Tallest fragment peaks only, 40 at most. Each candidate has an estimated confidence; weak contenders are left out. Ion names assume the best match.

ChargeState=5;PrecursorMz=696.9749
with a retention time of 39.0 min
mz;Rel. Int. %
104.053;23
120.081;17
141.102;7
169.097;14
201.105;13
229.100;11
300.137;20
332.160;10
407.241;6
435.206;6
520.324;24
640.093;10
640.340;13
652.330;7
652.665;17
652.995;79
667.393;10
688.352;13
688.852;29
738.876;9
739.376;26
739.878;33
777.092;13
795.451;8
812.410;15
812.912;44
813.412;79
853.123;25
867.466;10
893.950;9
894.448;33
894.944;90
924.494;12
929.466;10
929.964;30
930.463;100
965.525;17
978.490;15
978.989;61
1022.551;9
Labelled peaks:
867.466: y15++
965.525: y17++
1022.551: y18++
777.092: y21+++
853.123: y23+++
407.241: b4
520.324: b5
667.393: b6
795.451: b7
924.494: b8
104.053: Imm-M
120.081: Imm-F
Best candidate: HIGVIFQEPMTALNPVHSIGRQIGESLMLHR, probability 0.90
Modifications: none
Chemical formula: C154H250N46O42S2
Theoretical neutral mass: 3479.8282 Da
Precursor mass error: +2.8 ppm
Bonds covered: 9 of 30
Measured neutral mass: 3479.838 Da

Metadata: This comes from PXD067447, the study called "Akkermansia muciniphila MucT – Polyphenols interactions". Species sampled: Akkermansia muciniphila ATCC BAA-835. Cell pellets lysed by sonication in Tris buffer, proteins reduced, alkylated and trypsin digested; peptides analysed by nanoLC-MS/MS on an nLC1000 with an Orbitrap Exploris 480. Proteins were subjected to digestion with trypsin. The measurements used Orbitrap Exploris 480 as the mass spectrometer and HCD for fragmentation.